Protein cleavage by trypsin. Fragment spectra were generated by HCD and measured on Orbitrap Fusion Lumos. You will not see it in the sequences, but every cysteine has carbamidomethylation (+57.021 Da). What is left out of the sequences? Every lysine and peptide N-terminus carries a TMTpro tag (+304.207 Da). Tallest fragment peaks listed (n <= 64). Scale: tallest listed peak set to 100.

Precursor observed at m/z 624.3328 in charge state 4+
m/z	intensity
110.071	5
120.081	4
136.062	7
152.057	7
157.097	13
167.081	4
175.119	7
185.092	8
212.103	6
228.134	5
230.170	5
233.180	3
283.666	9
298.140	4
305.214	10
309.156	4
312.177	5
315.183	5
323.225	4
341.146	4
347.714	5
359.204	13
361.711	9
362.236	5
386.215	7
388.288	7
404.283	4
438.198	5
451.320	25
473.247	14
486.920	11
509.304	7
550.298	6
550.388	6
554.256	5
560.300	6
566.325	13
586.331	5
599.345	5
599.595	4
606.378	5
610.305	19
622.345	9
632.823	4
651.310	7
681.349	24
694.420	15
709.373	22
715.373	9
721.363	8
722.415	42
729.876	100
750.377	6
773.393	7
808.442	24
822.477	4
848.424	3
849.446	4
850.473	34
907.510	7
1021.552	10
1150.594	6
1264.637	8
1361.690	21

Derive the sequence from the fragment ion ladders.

At charge 4+, a precursor m/z of 624.3328 gives a neutral mass of 2493.302 Da.

The y-ion series, read from the C-terminus, with a start of 19.018 (water plus a proton):
y1 175.119: +156.101 = R
y3 359.204: +184.085 = maybe P + S; order not shown
y4 473.247: +114.043 = N
y5 610.305: +137.058 = H
y6 709.373: +99.068 = V
y7 808.442: +99.069 = V
y8 907.510: +99.068 = V
y9 1021.552: +114.042 = N
y10 1150.594: +129.042 = E
y11 1264.637: +114.043 = N
y12 1361.690: +97.053 = P
Final y -> MH+: 1132.62 = unidentified residues

b series | from N-terminus | start H+ (1.007):
b1 362.236: +361.229 = G with the terminal +304.21
b2 509.304: +147.068 = F
b3 566.325: +57.021 = G
b(n) 722.415: +156.090 = maybe R, or G + V; order not shown
b(n) 850.473: +128.058 = Q

Given the precursor mass, the b ion at 850.473 and the y ion at 1361.690 break bonds that are 283.15 apart: unidentified residues

What the steps support is GFG<gap 156.090>Q<gap 283.15>PNENVVVHN<gap 184.085>R; they leave the rest open.

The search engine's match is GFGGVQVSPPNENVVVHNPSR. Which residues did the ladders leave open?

156.090 = GV (calculated 156.090)
283.15 = VSP (calculated 283.153)
184.085 = PS (calculated 184.085)
The peptide's calculated mass is 2493.305 Da.

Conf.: high, 99%
Marked peaks:
729.876,y13^2
722.415,b5
850.473,b6
681.349,y12^2
808.442,y7
709.373,y6
1361.690,y12
610.305,y5
694.420,a5
473.247,y4
566.325,b3
359.204,y3
157.097,int. GV
486.920,y13^3
305.214,intact tag
1021.552,y9
1264.637,y11
185.092,int. SP
721.363,y13-NH3^2
651.310,int. PPNENV
907.510,y8
773.393,y14^2
509.304,b2
175.119,y1
1150.594,y10
212.103,int. PN
228.134,int. VQ
362.236,b1
110.071,imm H
438.198,int. PPNE
554.256,int. PNENV
822.477,a6
167.081,int. SP-H2O
341.146,int. PNE
120.081,imm F
632.823,y11^2
309.156,int. PPN